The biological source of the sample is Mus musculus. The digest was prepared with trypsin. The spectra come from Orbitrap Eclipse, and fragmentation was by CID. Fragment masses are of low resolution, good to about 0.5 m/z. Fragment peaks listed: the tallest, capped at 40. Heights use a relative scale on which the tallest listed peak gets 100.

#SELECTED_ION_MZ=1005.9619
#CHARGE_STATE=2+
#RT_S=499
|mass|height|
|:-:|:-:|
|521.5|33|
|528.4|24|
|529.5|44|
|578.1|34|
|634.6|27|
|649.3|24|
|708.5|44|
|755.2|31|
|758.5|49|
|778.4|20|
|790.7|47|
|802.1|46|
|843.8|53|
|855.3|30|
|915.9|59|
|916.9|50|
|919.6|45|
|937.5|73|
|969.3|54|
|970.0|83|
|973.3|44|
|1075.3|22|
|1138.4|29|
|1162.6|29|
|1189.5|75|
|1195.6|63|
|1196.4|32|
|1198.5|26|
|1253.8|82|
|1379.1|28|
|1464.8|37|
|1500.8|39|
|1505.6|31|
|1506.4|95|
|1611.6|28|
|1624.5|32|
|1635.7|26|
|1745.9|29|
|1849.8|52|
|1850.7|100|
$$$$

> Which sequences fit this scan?
(tmtpro)-AEETSDSGGDATGEPGAR - confident, 99%

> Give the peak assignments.
529.5: y_5, 634.6: b_3, 758.5: y_8, 919.6: b_6-H2O, 937.5: b_6, 1138.4: b_9, 1189.5: y_13, 1253.8: b_10, 1464.8: b_13-H2O, 1611.6: b_14, 1635.7: y_17

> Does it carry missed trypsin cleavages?
No.

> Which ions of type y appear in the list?
y5, y8, y13 and y17.